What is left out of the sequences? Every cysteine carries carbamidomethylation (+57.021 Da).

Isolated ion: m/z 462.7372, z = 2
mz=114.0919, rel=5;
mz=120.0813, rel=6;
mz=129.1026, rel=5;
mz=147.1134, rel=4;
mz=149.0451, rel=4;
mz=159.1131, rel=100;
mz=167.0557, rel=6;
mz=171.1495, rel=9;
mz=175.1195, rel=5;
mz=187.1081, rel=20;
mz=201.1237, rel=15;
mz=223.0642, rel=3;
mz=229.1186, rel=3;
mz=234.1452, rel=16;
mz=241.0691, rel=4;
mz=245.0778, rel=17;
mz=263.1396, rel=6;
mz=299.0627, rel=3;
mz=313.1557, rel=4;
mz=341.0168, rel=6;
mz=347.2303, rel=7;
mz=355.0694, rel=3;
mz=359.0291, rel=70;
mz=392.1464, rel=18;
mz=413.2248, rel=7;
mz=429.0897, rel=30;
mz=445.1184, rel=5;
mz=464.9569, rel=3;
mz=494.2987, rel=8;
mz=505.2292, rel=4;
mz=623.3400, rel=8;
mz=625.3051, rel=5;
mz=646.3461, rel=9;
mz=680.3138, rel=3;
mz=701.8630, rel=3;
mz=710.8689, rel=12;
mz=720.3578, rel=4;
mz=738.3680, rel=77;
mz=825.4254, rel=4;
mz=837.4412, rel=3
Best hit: SVN[+0.9840]EFLSK, 99%
Modifications: deamidation on N3
Molecular formula: C41H65N9O15
Theoretical neutral mass: 923.4600 Da
Precursor error: -0.2 ppm
Cleavages seen: 7 of 7
Protein match: DnaJ homolog subfamily C member 14 (DNAJC14, Q6Y2X3)
Position in protein: 516-523
Species: Homo sapiens
Precursor neutral mass: 923.460 Da
Ions assigned:
- 159.11: a2
- 738.37: y6
- 187.11: b2
- 392.15: N[+0.9840]EF internal
- 245.08: N[+0.9840]E internal
- 234.15: y2
- 201.12: LS internal
- 623.34: y5
- 494.30: y4
- 347.23: y3
- 120.08: immonium F
- 129.10: y1-H2O
- 147.11: y1
- 720.36: y6-H2O
- 505.23: N[+0.9840]EFL internal
- 837.44: y7

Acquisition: The sample analysed here came from Homo sapiens. For digestion, trypsin was used. Fragmentation | HCD.